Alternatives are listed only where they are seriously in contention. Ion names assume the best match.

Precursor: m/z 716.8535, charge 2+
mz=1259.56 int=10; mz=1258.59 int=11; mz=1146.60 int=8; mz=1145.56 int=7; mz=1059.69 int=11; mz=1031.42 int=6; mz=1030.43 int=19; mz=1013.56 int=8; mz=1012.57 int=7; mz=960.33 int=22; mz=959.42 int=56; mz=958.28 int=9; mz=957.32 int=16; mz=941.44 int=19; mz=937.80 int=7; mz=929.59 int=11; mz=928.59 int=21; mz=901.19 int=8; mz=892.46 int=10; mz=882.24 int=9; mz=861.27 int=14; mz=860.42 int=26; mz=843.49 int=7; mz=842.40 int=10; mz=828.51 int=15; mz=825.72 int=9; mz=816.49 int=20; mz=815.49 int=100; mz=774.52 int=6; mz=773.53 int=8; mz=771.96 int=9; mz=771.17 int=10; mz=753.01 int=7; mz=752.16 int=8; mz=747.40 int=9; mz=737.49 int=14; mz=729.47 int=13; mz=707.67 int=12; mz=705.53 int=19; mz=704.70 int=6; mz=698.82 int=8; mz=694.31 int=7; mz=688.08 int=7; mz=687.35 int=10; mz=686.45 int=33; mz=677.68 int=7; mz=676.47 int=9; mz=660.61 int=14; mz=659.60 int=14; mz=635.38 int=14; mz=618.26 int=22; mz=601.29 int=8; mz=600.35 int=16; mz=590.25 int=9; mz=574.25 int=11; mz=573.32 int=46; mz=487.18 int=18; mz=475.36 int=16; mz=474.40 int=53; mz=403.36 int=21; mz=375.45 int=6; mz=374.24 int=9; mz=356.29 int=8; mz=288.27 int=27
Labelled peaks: 288.27 = y2, 374.24 = b3, 403.36 = y3, 474.40 = y4, 475.36 = y4 iso1, 487.18 = b4-H2O, 573.32 = y5, 574.25 = y5 iso1, 590.25 = a5, 600.35 = b5-H2O, 618.26 = b5, 686.45 = y6, 687.35 = y6 iso1, 747.40 = b6, 815.49 = y7, 816.49 = y7 iso1, 842.40 = b7-H2O, 860.42 = b7, 861.27 = b7 iso1, 928.59 = y8, 929.59 = y8 iso1, 941.44 = b8-H2O, 959.42 = b8, 960.33 = b8 iso1, 1012.57 = b9-H2O, 1013.56 = b9-NH3, 1030.43 = b9, 1031.42 = b9 iso1, 1059.69 = y9, 1145.56 = b10, 1258.59 = b11, 1259.56 = b11 iso1
What it could be:
  EDEMIELVADIR [near certain]
Modified residues: none
Calculated mass: 1431.6915 Da
Matched intensity: 68%
Bond coverage: 9 of 11
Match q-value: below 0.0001
Neutral mass: 1431.692 Da
Residues the ladder does not order: E1-E3

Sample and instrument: Organisms in this study: Bathymodiolus thermophilus and Bathymodiolus azoricus. The sample: material: gill tissue. Digestion protease: trypsin. The fragment scans are low resolution (about ±0.5 m/z).